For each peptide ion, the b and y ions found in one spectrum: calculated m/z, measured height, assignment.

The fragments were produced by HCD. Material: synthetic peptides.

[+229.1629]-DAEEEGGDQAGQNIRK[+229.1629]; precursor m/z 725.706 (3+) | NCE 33
323.234 (int. 30) [y3^2] 345.197 (int. 810) [b1] 376.276 (int. 230) [y1] 380.256 (int. 20) [y4^2]
416.234 (int. 100) [b2] 444.285 (int. 20) [y5^2] 472.796 (int. 50) [y6^2] 508.314 (int. 70) [y7^2]
532.377 (int. 30) [y2] 545.277 (int. 200) [b3] 572.343 (int. 1000) [y8^2] 629.857 (int. 20) [y9^2]
645.461 (int. 10) [y3] 658.368 (int. 40) [y10^2] 674.319 (int. 270) [b4] 686.878 (int. 250) [y11^2]
751.400 (int. 170) [y12^2] 759.504 (int. 40) [y4] 803.362 (int. 240) [b5] 815.921 (int. 180) [y13^2]
860.383 (int. 60) [b6] 880.442 (int. 90) [y14^2] 887.562 (int. 20) [y5] 900.422 (int. 50) [b15^2]
915.961 (int. 740) [y15^2] 917.405 (int. 90) [b7] 944.584 (int. 90) [y6] 1032.432 (int. 510) [b8]
1143.680 (int. 60) [y8] 1160.490 (int. 80) [b9] 1231.528 (int. 60) [b10] 1258.707 (int. 20) [y9]
1288.549 (int. 40) [b11] 1315.728 (int. 10) [y10] 1372.749 (int. 50) [y11] 1416.608 (int. 10) [b12]
1501.792 (int. 20) [y12] 1530.651 (int. 10) [b13] 1630.835 (int. 20) [y13]

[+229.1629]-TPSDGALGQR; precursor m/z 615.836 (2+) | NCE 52
175.119 (int. 1000) [y1] 303.178 (int. 60) [y2] 331.218 (int. 610) [b1] 360.199 (int. 90) [y3]
473.283 (int. 80) [y4] 515.303 (int. 50) [b3] 601.342 (int. 710) [y6] 630.330 (int. 220) [b4]
687.351 (int. 280) [b5] 758.388 (int. 130) [b6] 803.401 (int. 50) [y8] 900.453 (int. 70) [y9]

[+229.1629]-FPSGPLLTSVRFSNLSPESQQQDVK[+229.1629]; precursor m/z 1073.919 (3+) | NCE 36
376.276 (int. 438) [y1] 377.239 (int. 1000) [b1] 475.344 (int. 750) [y2] 561.323 (int. 62) [b3]
590.371 (int. 188) [y3] 618.345 (int. 125) [b4] 644.341 (int. 62) [y9^2] 692.911 (int. 62) [b11^2]
718.430 (int. 125) [y4] 828.482 (int. 94) [b6] 846.488 (int. 94) [y5] 866.983 (int. 31) [b14^2]
923.525 (int. 31) [b15^2] 941.566 (int. 94) [b7] 967.041 (int. 125) [b16^2] 974.547 (int. 62) [y6]
1061.579 (int. 156) [y7] 1080.089 (int. 125) [b18^2] 1129.646 (int. 31) [b9] 1140.095 (int. 62) [y18^2]
1196.637 (int. 62) [y19^2] 1251.663 (int. 62) [b21^2] 1287.674 (int. 281) [y9] 1301.706 (int. 94) [y21^2]
1330.216 (int. 62) [y22^2] 1373.206 (int. 250) [b23^2] 1374.706 (int. 188) [y10] 1422.259 (int. 656) [y24^2]
1422.740 (int. 1000) [b24^2] 1487.790 (int. 31) [y11]

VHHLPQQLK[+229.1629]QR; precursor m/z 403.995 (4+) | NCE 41
175.119 (int. 620) [y1] 187.600 (int. 20) [b3^2] 237.135 (int. 690) [b2] 238.134 (int. 90) [b6^3]
303.178 (int. 110) [y2] 330.721 (int. 150) [y3^2] 374.194 (int. 1000) [b3] 387.263 (int. 290) [y4^2]
451.293 (int. 230) [y5^2] 487.278 (int. 140) [b4] 515.322 (int. 230) [y6^2] 563.848 (int. 390) [y7^2]
620.390 (int. 40) [y8^2] 660.435 (int. 50) [y3] 773.519 (int. 40) [y4] 901.578 (int. 50) [y5]
953.532 (int. 60) [b8] 1029.637 (int. 60) [y6] 1126.689 (int. 120) [y7]